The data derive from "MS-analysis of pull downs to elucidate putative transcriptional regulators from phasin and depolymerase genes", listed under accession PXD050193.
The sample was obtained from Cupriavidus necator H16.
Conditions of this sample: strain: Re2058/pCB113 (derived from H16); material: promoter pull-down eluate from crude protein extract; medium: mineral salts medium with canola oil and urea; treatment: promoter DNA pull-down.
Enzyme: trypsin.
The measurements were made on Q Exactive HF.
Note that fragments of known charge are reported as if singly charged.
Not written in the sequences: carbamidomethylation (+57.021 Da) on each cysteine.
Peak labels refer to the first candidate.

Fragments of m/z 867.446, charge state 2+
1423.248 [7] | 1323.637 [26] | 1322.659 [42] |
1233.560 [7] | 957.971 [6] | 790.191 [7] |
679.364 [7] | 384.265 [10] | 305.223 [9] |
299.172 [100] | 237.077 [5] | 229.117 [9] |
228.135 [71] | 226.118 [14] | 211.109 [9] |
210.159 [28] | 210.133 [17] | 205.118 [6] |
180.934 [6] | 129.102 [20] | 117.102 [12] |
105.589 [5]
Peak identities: 679.364 (y5) | 1322.659 (y11) | 228.135 (b2 +VQ) | 299.172 (b3 +A) | 211.109 (b2-NH3) | 226.118 (int PQ)
Interpretation: VQAIPQTESTPFYPR
Conf.: 90%
PTMs: none
Elemental formula: C79H120N20O24
Cleavages seen: 4 of 14
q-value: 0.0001
Protein match: GDP-mannose 4,6-dehydratase (gmd, Q0K7P5)
Measured neutral mass: 1732.877 Da